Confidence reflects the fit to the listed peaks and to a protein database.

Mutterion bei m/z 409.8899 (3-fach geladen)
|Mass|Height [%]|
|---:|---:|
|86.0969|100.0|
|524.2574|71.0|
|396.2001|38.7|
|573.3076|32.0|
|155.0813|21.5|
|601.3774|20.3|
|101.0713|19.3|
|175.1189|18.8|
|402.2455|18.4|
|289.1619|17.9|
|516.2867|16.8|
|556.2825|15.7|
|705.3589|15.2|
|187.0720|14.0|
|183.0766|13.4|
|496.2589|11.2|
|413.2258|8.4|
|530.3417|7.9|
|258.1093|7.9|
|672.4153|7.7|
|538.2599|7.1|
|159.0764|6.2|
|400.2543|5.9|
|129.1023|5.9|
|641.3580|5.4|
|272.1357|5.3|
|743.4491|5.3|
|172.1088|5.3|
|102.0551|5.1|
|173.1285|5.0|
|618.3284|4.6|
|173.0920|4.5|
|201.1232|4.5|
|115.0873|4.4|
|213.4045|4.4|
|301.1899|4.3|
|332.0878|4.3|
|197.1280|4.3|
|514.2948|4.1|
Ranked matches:
1. EAGRQLGNLNR (99%)
Molecular formula: C49H86N20O17 | Theoretical neutral mass: 1226.6480 Da | Backbone bonds with an ion: 7 of 10 | Observed mass: 1226.648 Da | Order not fixed by the main ion series: E1-A2, R4-L6
Assignments: L/I immonium 86.0969 | Q immonium 101.0713 | a1+ 102.0551 | a2+ 173.0920 | y1+ 175.1189 | b2-H2O+ 183.0766 | b3+ 258.1093 | y2-NH3+ 272.1357 | y2+ 289.1619 | b4-H2O+ 396.2001 | y3+ 402.2455 | int. AGRQ 413.2258 | y9++ 514.2948 | y4+ 516.2867 | b5-H2O+ 524.2574 | y5-NH3+ 556.2825 | y5+ 573.3076
Likely also present: QAVGEAAANIRK, 3+, precursor 409.90. Ions: y4+ 530.3417 | y5+ 601.3774 | y6+ 672.4153 | y7+ 743.4491

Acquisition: The biological source of the sample is Microbacterium sp. Peptides were generated by digestion with trypsin. Data acquired on Q Exactive HF.